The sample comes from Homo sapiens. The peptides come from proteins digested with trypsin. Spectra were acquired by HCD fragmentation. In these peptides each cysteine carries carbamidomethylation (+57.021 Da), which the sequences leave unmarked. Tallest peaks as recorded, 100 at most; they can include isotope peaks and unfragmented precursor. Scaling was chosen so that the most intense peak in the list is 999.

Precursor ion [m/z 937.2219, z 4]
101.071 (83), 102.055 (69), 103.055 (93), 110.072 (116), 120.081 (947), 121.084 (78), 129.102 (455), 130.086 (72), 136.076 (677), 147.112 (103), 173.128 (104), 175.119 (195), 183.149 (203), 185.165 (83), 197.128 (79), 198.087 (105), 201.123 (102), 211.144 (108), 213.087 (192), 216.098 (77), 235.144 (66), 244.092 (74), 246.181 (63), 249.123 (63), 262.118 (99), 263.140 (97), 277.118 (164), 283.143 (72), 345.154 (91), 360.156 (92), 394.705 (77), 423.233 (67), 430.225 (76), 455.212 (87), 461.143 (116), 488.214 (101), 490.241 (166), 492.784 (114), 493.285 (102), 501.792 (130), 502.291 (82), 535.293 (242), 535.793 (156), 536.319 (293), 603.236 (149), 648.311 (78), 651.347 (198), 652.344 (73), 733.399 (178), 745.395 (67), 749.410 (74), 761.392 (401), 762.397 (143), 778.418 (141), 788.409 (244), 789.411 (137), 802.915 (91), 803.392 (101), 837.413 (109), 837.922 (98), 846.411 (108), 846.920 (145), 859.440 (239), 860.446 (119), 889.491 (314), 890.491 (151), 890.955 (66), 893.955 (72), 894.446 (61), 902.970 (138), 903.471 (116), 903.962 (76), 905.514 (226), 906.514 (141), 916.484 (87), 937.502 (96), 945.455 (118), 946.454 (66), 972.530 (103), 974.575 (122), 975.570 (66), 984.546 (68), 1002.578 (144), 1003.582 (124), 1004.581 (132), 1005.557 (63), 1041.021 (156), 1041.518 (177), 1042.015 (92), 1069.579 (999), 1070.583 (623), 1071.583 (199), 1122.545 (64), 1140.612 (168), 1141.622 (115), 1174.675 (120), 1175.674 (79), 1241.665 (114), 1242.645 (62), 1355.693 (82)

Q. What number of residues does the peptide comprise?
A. A total of 32 residues.

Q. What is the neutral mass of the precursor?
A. 3744.858 Da. Working: subtract the proton mass 1.00728 from the m/z, then multiply by 4.

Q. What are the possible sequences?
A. FRADTGLKLPDFQDSIFEYFNTAPLAHDLTFR
Certainty: very strong

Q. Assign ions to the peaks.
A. Imm-Q 101.071, Imm-E 102.055, Imm-H 110.072, Imm-F 120.081, Imm-F 13C 121.084, Imm-Y 136.076, int SI-CO 173.128, y1 175.119, int LP-CO 183.149, int NT-H2O 198.087, int SI 201.123, int LP 211.144, int PD 213.087, int NT 216.098, int QD 244.092, int TF 249.123, int FN 262.118, int FE 277.118, int PDF 360.156, y6++ 394.705, y3 423.233, y7++ 430.225, int PDFQ 488.214, b4 490.241, b9-H2O++ 492.784, b9-H2O++ 13C 493.285, b9++ 501.792, b9++ 13C 502.291, y9++ 535.293, y9++ 13C 535.793, y4 536.319, b6 648.311, y5 651.347, a7 733.399, b13++ 745.395, b7 761.392, b7 13C 762.397, y6 788.409, y6 13C 789.411, b14++ 802.915, b15-H2O++ 837.413, b15-H2O++ 13C 837.922, b15++ 846.411, b15++ 13C 846.920, y7 859.440, y7 13C 860.446, b8 889.491, b8 13C 890.491, b16-H2O++ 893.955, b16-NH3++ 894.446, b16++ 902.970, b16++ 13C 903.471, y8 972.530, a9 974.575, a9 13C 975.570, b9-H2O 984.546, b9 1002.578, b9 13C 1003.582, b9 13C2 1004.581, b18++ 1041.021, b18++ 13C 1041.518, b18++ 13C2 1042.015, y9 1069.579, y9 13C 1070.583, y9 13C2 1071.583, b19++ 1122.545, y10 1140.612, y10 13C 1141.622, y11 1241.665, y12 1355.693

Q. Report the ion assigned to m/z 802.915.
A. That peak, m/z 802.915, is b14++: the first 14 residues (FRADTGLKLPDFQD), charge 2+.

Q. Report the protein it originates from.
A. Serine/threonine-protein kinase MRCK beta (CDC42BPB, Q9Y5S2), residues 936 to 967.